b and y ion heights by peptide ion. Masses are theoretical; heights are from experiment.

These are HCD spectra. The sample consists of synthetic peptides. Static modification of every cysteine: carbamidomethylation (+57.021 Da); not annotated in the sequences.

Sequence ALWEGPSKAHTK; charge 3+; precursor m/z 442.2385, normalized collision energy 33
1. 825.458 / 100 y8
2. 413.233 / 60 y8++
3. 570.793 / 57 y10++
4. 248.160 / 36 y2
5. 954.500 / 33 y9
6. 477.754 / 31 y9++
7. 185.128 / 30 b2
8. 385.219 / 29 y3
9. 456.257 / 26 y4
10. 768.436 / 23 y7
11. 147.113 / 19 y1
12. 384.722 / 18 y7++
13. 671.383 / 17 y6
14. 584.352 / 12 y5
15. 539.277 / 8 b10++
16. 627.336 / 6 y11++
17. 371.208 / 3 b3
18. 336.195 / 2 y6++

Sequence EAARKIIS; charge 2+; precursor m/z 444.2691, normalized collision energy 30
1. 219.134 / 100 y2
2. 669.404 / 62 b6
3. 556.320 / 45 b5
4. 687.451 / 41 y6
5. 379.748 / 35 y7++
6. 335.206 / 23 b6++
7. 758.488 / 14 y7
8. 201.087 / 9 b2
9. 344.229 / 9 y6++
10. 616.414 / 6 y5
11. 460.313 / 5 y4
12. 332.218 / 3 y3

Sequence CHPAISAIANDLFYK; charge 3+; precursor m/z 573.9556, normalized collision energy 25
1. 870.436 / 100 y7
2. 737.340 / 92 b7
3. 799.398 / 60 y6
4. 850.424 / 26 b8
5. 579.271 / 15 b5
6. 983.520 / 15 y8
7. 425.716 / 14 b8++
8. 685.356 / 14 y5
9. 369.174 / 13 b7++
10. 666.303 / 13 b6
11. 310.176 / 12 y2
12. 457.245 / 11 y3
13. 492.263 / 11 y8++
14. 570.329 / 9 y4
15. 575.769 / 8 b11++
16. 147.113 / 7 y1
17. 298.097 / 7 b2
18. 435.721 / 6 y7++
19. 461.234 / 6 b9++
20. 466.187 / 6 b4
21. 333.655 / 4 b6++
22. 921.461 / 4 b9
23. 1054.557 / 4 y9
24. 632.311 / 1 b12++

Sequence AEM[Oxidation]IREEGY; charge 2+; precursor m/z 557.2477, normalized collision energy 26
1. 913.408 / 100 y7
2. 239.103 / 63 y2
3. 875.393 / 60 b7
4. 201.087 / 52 b2
5. 766.373 / 50 y6
6. 932.414 / 49 b8
7. 653.289 / 48 y5
8. 182.081 / 46 y1
9. 348.122 / 32 b3
10. 457.208 / 28 y7++
11. 466.711 / 16 b8++
12. 746.350 / 14 b6
13. 521.729 / 13 y8++
14. 617.308 / 13 b5
15. 438.200 / 12 b7++
16. 1042.451 / 5 y8
17. 461.206 / 4 b4
18. 497.188 / 4 y4
19. 368.145 / 3 y3
20. 373.679 / 3 b6++